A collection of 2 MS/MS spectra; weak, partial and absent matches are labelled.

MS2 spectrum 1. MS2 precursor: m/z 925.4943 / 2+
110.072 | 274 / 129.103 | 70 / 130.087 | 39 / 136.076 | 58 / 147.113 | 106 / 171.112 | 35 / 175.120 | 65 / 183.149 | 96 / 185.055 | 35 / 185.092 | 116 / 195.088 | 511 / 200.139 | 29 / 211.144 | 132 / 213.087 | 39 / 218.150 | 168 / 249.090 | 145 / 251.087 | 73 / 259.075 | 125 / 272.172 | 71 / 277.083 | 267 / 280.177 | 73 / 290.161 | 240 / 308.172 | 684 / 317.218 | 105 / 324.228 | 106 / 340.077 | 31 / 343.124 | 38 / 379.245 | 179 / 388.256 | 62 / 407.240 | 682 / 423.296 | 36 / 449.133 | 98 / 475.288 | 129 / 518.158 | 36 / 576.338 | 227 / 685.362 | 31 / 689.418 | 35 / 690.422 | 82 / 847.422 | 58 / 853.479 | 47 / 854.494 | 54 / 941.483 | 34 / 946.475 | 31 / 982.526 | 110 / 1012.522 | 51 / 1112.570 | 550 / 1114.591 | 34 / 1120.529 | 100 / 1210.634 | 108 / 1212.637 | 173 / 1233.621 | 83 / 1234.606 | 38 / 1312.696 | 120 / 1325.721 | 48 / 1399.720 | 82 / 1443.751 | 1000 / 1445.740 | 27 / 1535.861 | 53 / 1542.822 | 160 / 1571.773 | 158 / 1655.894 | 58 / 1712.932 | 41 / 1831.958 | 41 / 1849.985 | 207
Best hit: HGIVPIIC[+71.0371]VGETLE[+14.0157]ER, 0.15; alternatively HGIVPIIC[+71.0371]VGETLEE[+14.0157]R, 0.15; alternatively HGIVPIIC[+71.0371]VGE[+14.0157]TLEER, 0.10
Interpreted peaks, taking the likeliest candidate: 175.120 = y_1; 847.422 = y_7; 946.475 = y_8; 1120.529 = y_9; 1233.621 = y_10; 1443.751 = y_12; 1542.822 = y_13; 1655.894 = y_14; 1712.932 = y_15; 195.088 = b_2; 308.172 = b_3; 407.240 = b_4; 290.161 = b_3-H2O; 280.177 = a_3; 379.245 = a_4; 1849.985 = parent; 171.112 = GI internal; 183.149 = PI-CO internal; 211.144 = PI internal; 324.228 = PII internal; 423.296 = IVPI internal; 110.072 = imm. H

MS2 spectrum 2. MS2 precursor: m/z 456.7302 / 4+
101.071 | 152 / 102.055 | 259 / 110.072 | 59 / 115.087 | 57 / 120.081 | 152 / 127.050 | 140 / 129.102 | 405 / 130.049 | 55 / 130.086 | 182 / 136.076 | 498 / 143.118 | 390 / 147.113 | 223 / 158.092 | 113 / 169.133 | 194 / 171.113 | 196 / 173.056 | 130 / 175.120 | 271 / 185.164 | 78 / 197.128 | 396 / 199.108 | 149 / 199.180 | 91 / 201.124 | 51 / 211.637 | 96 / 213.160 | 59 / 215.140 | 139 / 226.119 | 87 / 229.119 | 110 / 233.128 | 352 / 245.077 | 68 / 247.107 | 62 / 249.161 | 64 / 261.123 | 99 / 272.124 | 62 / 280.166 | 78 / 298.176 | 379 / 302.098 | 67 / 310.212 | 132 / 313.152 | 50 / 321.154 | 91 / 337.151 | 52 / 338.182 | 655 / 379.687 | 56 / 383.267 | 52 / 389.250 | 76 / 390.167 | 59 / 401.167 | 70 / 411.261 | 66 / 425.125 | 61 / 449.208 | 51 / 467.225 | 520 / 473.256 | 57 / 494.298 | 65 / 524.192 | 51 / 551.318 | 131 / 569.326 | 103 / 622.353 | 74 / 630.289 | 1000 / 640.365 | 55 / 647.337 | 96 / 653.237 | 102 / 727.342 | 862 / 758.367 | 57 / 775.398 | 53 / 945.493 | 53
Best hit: VGDEVEIIGLQEENKK with an aluminium ion in place of three protons (+23.958 Da); the site is not settled, 0.40
Interpreted peaks: 147.113 = y_1; 389.250 = y_3; 647.337 = y_5; 775.398 = y_6; 945.493 = y_8; 473.256 = y_8++; 272.124 = b_3; 425.125 = b_4; 524.192 = b_5; 653.237 = b_6; 130.086 = y_1-NH3; 758.367 = y_6-NH3; 379.687 = y_6-NH3++; 129.102 = a_2; 101.071 = imm. Q; 102.055 = imm. E

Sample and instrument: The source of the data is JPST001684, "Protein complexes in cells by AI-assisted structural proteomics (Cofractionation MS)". This sample is of Bacillus subtilis subsp. subtilis str. 168 origin. Sample conditions: strain: 168. Cleaved with trypsin. MS used: Q Exactive.